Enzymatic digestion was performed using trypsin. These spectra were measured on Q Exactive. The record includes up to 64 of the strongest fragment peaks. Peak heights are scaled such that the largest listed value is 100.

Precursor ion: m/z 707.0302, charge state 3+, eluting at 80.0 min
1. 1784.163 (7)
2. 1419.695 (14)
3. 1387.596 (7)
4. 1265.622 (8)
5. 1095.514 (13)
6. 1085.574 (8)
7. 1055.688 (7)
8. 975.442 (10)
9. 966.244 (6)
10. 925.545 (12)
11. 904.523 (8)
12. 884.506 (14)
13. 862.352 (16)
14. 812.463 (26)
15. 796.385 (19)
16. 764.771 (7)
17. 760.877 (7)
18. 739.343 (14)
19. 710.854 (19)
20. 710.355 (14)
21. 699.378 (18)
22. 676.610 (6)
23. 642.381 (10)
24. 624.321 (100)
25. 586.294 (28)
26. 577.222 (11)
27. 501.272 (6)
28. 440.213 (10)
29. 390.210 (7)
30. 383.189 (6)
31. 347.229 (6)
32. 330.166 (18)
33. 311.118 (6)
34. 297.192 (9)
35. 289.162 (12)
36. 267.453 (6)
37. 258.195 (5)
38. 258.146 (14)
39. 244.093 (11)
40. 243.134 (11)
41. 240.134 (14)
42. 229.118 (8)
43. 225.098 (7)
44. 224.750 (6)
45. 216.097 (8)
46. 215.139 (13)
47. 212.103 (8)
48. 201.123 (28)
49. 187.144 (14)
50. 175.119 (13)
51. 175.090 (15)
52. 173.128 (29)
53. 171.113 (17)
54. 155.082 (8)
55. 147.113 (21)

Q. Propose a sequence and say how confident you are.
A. AVSLEVTPGGIDQIDPHTNR [near certain, 99%]

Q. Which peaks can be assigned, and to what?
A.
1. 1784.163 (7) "none"
2. 1419.695 (14) "y13"
3. 1387.596 (7) "none"
4. 1265.622 (8) "y11"
5. 1095.514 (13) "y9"
6. 1085.574 (8) "none"
7. 1055.688 (7) "none"
8. 975.442 (10) "none"
9. 966.244 (6) "none"
10. 925.545 (12) "none"
11. 904.523 (8) "none"
12. 884.506 (14) "none"
13. 862.352 (16) "none"
14. 812.463 (26) "none"
15. 796.385 (19) "none"
16. 764.771 (7) "none"
17. 760.877 (7) "y14²⁺"
18. 739.343 (14) "y6"
19. 710.854 (19) "y13²⁺ isotope"
20. 710.355 (14) "y13²⁺"
21. 699.378 (18) "none"
22. 676.610 (6) "none"
23. 642.381 (10) "none"
24. 624.321 (100) "y5"
25. 586.294 (28) "none"
26. 577.222 (11) "none"
27. 501.272 (6) "none"
28. 440.213 (10) "int. PGGID"
29. 390.210 (7) "y3"
30. 383.189 (6) "none"
31. 347.229 (6) "none"
32. 330.166 (18) "int. SLE"
33. 311.118 (6) "none"
34. 297.192 (9) "none"
35. 289.162 (12) "y2"
36. 267.453 (6) "none"
37. 258.195 (5) "none"
38. 258.146 (14) "b3"
39. 244.093 (11) "none"
40. 243.134 (11) "none"
41. 240.134 (14) "b3-H2O"
42. 229.118 (8) "none"
43. 225.098 (7) "none"
44. 224.750 (6) "none"
45. 216.097 (8) "none"
46. 215.139 (13) "none"
47. 212.103 (8) "int. PGG"
48. 201.123 (28) "none"
49. 187.144 (14) "none"
50. 175.119 (13) "y1"
51. 175.090 (15) "none"
52. 173.128 (29) "none"
53. 171.113 (17) "b2"
54. 155.082 (8) "none"
55. 147.113 (21) "none"

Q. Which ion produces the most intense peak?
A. The identity of the m/z 624.321 peak is y5: the last 5 residues (PHTNR), charge 1+.

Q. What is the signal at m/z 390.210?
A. That peak, m/z 390.210, is y3: the last 3 residues (TNR), charge 1+.

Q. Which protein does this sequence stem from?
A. J domain-containing protein (LOC127369371, A0A8P4K5E8), residues 127 to 146 (not unique: other genes encoding it, 1).

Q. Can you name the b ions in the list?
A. b2 and b3.